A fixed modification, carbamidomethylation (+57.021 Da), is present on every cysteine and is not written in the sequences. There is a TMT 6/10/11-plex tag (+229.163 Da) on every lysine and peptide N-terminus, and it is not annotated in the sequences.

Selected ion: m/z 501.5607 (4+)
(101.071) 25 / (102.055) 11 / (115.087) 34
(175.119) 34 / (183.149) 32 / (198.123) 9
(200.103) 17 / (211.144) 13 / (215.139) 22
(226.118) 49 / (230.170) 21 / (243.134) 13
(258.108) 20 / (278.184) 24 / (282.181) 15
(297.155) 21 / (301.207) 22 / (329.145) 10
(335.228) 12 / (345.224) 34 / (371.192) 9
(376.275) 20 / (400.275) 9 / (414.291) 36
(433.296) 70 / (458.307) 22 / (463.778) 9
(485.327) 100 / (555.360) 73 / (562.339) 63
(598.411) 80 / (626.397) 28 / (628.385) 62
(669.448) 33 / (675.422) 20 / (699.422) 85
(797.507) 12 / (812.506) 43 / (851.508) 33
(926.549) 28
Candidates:
- ALALAQEILPQAPIAVR | very high
Elemental formula: C89[13C]4H160N23[15N]O24; Precursor mass error: -0.2 ppm; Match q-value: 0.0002; Protein: Enoyl-CoA hydratase domain-containing protein 2, mitochondrial (Echdc2, Q3TLP5); Position in protein: 228-244
Matched peaks: y(1) 175.119 | y(3) 345.224 | y(4) 458.307 | y(5) 555.360 | y(5)++ 278.184 | y(6) 626.397 | y(8) 851.508 | b(1) 301.207 | b(2) 414.291 | b(3) 485.327 | b(4) 598.411 | b(5) 669.448 | b(6) 797.507 | b(7) 926.549 | int LP-CO 183.149 | int PQ-CO 198.123 | int AQ 200.103 | int LP 211.144 | int EI-CO 215.139 | int PQ 226.118 | int EI 243.134 | int QE 258.108 | int API 282.181 | int PQA 297.155 | int AQE 329.145 | int QEI 371.192 | immonium Q 101.071 | immonium E 102.055 | whole tag 230.170

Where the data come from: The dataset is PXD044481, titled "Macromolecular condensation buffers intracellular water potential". The sample was sourced from Mus musculus. The sample: material: primary lung fibroblasts; tmt channels: control, hypoosmotic, hyperosmotic, low temperature, high temperature (duplicates) mixed in one run. Digestion enzyme: trypsin. Mass spectrometer Q Exactive, fragmentation HCD.